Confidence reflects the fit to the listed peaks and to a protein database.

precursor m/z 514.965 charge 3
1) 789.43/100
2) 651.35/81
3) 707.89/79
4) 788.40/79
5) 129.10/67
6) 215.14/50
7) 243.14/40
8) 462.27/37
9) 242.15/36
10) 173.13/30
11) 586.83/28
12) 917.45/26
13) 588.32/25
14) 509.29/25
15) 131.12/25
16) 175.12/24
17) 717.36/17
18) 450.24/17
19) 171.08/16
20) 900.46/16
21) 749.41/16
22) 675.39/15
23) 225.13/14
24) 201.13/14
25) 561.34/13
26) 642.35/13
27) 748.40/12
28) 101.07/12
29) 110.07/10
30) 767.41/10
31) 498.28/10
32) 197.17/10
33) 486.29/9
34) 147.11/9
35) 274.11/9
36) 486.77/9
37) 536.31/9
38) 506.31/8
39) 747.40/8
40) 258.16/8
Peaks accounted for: immonium Q at 101.07, y1 at 175.12, y4(2+) at 258.16, y8(2+) at 486.77, y4-NH3 at 498.28, precursor-NH3(3+) at 509.29, y9(2+) at 536.31, y10(2+) at 586.83, y11-H2O(2+) at 642.35, y11(2+) at 651.35, y12(2+) at 707.89
Match: KLETVLSQEPSRR
Estimated confidence: near certain
Could also be: none in contention
Bonds covered: 7 of 12 | Neutral mass: 1541.873 Da
Further peaks fit a co-eluting peptide: IEAEGLQDR (2+), giving b2 at 243.14, y5 at 588.32, y6 at 717.36, y7 at 788.40, y8 at 917.45

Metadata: Sample conditions: material: bacterial cells; medium: meat simulation medium; time: exponential growth phase. The digestion used trypsin. The fragmentation method was HCD, and the measurements were made on Q Exactive HF-X.